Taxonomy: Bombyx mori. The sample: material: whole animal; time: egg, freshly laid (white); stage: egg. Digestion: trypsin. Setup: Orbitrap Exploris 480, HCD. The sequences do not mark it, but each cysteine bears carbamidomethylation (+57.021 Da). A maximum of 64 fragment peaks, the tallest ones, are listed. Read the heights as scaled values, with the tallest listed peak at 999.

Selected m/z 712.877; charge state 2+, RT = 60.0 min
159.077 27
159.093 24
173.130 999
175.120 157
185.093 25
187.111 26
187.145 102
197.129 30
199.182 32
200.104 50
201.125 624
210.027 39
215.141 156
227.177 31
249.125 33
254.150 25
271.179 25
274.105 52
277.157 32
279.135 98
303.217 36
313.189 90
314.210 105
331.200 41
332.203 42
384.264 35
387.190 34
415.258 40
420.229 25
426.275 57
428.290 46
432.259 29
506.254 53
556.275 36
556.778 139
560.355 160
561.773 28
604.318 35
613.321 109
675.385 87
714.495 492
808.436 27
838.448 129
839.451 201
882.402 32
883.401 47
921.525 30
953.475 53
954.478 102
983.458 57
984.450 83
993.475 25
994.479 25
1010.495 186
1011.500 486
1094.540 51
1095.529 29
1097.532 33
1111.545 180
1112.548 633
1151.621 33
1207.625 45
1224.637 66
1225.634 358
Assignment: SILTGDYDSAVRK
How sure: 99%
Could also be: none
Intensity explained: 39%; Bond coverage: 8 of 12; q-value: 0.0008; Cleavage: one end was not made by the enzyme; Stretches of unproven order: S1-I2, S9-V11, R12-K13
Fragment matches: [(173.130, "a2"), (201.125, "b2"), (274.105, "internal TGD"), (303.217, "y2"), (314.210, "b3"), (387.190, "internal LTGD"), (415.258, "b4"), (556.275, "y10++"), (560.355, "y5"), (675.385, "y6"), (838.448, "y7"), (953.475, "y8"), (993.475, "y9-NH3"), (994.479, "y9-NH3 isotope"), (1010.495, "y9"), (1111.545, "y10"), (1224.637, "y11")]